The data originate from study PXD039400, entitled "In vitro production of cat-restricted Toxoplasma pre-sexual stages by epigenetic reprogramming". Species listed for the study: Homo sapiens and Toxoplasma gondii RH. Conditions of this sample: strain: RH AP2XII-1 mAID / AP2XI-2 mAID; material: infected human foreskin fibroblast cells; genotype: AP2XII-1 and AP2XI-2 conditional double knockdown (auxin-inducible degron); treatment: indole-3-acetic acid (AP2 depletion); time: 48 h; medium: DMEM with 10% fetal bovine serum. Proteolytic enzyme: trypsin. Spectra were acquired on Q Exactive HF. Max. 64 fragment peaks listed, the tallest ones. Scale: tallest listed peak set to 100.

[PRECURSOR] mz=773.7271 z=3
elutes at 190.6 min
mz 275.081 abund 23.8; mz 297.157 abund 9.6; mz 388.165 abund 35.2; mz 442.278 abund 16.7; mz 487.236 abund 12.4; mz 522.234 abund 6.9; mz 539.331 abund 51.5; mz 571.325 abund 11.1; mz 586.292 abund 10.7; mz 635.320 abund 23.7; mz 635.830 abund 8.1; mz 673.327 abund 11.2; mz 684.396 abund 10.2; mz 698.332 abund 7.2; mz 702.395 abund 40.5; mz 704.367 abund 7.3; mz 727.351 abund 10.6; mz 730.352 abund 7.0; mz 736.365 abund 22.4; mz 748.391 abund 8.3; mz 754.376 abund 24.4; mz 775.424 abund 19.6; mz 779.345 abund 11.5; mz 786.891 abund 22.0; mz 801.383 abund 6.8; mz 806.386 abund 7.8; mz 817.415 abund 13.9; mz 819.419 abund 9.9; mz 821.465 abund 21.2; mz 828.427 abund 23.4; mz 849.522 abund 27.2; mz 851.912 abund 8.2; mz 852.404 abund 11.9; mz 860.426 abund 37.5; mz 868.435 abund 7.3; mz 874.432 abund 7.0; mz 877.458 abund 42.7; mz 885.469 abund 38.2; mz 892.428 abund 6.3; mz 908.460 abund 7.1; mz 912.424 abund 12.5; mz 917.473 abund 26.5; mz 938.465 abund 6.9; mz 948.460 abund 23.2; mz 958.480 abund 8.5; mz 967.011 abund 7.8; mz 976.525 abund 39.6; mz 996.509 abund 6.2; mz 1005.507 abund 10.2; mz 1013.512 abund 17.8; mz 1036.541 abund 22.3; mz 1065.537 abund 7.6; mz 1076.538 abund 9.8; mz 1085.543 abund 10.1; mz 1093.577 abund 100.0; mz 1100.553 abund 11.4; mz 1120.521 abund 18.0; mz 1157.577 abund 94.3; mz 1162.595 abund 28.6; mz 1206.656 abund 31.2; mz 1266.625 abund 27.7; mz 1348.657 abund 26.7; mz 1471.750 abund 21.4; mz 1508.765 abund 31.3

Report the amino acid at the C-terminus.
R = arginine.

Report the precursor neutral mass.
(m/z − 1.00728) × 3 = 2318.159 Da.

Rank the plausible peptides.
NC[+57.0215]IVIFTSNLGSQHILEM[+15.9949]AR, near certain

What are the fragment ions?
b2 275.081; b3 388.165; b4 487.236; y4 522.234; y5 635.320; y11(2+) 635.830; y13-CH4SO(2+) 704.367; y13-H2O(2+) 727.351; b6-NH3 730.352; y13(2+) 736.365; y6 748.391; y14(2+) 786.891; y7-CH4SO 821.465; y15-CH4SO(2+) 828.427; y15-NH3(2+) 851.912; y15(2+) 860.426; y7-NH3 868.435; y7 885.469; y16-NH3(2+) 908.460; b8-H2O 917.473; y8-NH3 996.509; y8 1013.512; y10-CH4SO 1093.577; y9 1100.553; y10 1157.577; b10 1162.595; y11-CH4SO 1206.656; y13 1471.750

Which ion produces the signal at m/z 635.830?
That's y11(2+) at m/z 635.830, in other words the last 11 residues (LGSQHILEMAR), charge 2+.

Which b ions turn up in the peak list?
b2, b3, b4 and b10.

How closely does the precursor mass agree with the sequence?
The m/z calculates to 773.7243, so the error is +3.6 ppm.

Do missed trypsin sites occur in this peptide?
No missed sites.